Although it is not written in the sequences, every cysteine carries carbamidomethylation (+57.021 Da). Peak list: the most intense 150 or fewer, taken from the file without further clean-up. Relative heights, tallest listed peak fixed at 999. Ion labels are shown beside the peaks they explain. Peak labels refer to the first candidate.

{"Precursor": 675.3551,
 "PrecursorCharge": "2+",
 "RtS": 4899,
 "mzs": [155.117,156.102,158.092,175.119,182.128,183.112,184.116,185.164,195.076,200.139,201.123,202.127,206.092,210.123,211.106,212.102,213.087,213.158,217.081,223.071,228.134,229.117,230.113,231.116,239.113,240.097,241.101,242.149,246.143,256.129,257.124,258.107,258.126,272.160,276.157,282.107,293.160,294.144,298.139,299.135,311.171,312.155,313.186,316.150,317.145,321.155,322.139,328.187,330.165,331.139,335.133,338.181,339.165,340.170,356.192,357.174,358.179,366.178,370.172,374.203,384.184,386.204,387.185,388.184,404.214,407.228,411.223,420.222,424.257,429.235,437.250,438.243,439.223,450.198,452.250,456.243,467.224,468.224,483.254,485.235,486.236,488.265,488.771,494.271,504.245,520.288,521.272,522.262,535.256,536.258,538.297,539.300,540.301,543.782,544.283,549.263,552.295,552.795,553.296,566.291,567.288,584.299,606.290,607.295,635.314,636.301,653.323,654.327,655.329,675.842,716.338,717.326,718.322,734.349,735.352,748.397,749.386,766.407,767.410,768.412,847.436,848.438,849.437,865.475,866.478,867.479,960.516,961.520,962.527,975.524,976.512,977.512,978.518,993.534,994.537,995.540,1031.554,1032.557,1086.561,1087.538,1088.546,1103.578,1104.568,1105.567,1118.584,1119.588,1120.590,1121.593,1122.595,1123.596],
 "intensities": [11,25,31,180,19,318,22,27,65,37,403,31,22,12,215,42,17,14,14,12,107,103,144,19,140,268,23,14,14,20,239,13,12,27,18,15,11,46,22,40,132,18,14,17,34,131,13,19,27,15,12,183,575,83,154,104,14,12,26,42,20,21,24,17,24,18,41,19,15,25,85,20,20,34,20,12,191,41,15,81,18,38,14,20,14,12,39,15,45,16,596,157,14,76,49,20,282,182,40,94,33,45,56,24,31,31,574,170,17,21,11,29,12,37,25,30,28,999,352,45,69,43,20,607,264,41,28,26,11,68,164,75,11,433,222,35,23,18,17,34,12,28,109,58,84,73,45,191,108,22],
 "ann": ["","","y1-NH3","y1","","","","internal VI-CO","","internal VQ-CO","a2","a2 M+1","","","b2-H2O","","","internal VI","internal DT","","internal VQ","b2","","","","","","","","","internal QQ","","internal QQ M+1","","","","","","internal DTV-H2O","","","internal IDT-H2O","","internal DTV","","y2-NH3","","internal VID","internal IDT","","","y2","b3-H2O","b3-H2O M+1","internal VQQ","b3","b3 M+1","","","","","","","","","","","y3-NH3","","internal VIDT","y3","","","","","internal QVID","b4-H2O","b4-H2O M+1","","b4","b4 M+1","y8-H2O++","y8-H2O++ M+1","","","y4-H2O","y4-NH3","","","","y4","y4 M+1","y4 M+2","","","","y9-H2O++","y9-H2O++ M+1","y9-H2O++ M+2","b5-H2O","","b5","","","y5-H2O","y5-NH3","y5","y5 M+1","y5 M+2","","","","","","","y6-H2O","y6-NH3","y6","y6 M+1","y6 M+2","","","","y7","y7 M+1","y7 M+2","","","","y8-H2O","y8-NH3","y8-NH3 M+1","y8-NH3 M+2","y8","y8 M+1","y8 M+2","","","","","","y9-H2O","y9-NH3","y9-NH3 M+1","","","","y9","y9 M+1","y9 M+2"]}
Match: EVQQVIDTVYR
Conf.: 0.99
Modifications: none | Calculated monoisotopic mass: 1348.6987 Da | Intensity explained: 76% | Bonds covered: 9 of 10 | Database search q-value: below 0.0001 | From protein: DNA-directed RNA polymerase subunit beta' (rpoC, Q5LMQ6) | Taxon: Ruegeria pomeroyi | Precursor neutral mass: 1348.696 Da | Order not fixed by the main ion series: E1-V2
Probable second peptide in the scan: TQSALLQAMQEK [z=2] - 230.11 b2, 276.16 y2, 317.15 b3, 388.18 b4, 404.21 y3, 535.26 y4, 606.29 y5, 734.35 y6, 847.44 y7, 960.52 y8, 1031.55 y9, 1118.58 y10

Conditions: Species in the dataset: Alteromonas macleodii and Ruegeria pomeroyi DSS-3. The sample was digested using trypsin. Recorded on Orbitrap Fusion.